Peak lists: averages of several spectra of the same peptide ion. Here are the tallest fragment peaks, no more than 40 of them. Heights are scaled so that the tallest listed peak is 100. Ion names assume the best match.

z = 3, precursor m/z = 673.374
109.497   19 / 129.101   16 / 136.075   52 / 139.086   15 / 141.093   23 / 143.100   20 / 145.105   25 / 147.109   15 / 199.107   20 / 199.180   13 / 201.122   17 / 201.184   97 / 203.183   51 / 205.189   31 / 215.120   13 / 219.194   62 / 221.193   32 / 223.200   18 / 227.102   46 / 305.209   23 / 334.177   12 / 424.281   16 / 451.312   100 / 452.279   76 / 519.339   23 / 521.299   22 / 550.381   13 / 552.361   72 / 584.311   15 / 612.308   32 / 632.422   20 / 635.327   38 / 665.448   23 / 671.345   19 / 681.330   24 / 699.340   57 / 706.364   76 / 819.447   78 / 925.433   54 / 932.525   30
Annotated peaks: 451.312 y1 | 452.279 b1 | 552.361 y2 | 699.340 b3 | 925.433 b5 | 612.308 b2 | 681.330 b3-H2O | 305.209 cleaved tag | 665.448 y3 | 671.345 a3 | 424.281 a1 | 584.311 a2
Best candidate: [+304.2054]-FC[+57.0215]SPELSDIITK[+304.2054], 99%
Chemical formula: C76[13C]14H148N20[15N]2O27S
Protein: Alpha-glucan phosphorylase 2, cytosolic (PHS2, Q9SD76)
Taxon: Arabidopsis thaliana
Order not fixed by the main ion series: P4-E5, L6-I9

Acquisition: Origin (species): Arabidopsis thaliana. Peptide fragmentation: HCD.